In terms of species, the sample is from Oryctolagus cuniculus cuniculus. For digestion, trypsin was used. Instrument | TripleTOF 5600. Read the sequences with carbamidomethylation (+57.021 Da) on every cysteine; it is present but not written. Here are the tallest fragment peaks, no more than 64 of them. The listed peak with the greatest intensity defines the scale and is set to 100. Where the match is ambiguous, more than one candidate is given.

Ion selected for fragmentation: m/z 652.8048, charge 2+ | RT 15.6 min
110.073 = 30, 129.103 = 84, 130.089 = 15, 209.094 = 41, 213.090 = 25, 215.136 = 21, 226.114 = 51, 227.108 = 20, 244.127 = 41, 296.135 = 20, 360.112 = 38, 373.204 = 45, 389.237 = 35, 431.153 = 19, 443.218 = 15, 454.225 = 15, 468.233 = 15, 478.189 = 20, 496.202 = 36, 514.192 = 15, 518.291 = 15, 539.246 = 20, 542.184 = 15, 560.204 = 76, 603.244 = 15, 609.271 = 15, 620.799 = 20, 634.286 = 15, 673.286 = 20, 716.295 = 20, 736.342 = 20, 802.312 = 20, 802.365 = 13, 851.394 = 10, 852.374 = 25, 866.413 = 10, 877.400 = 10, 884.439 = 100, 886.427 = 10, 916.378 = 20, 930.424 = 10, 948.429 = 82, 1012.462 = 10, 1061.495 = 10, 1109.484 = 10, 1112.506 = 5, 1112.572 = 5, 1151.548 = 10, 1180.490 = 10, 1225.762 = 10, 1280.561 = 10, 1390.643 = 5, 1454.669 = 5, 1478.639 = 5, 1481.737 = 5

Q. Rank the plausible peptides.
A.
1. [Acetyl]-ADKPDM[Oxidation]AEIEK, probability 98%

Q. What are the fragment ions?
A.
  129.103 y(1)-18
  389.237 y(3)
  454.225 b(4)
  518.291 y(4)
  716.295 b(6)
  736.342 y(6)
  851.394 y(7)
  852.374 b(8)-64
  884.439 y(8)-64
  916.378 b(8)
  930.424 y(8)-18
  948.429 y(8)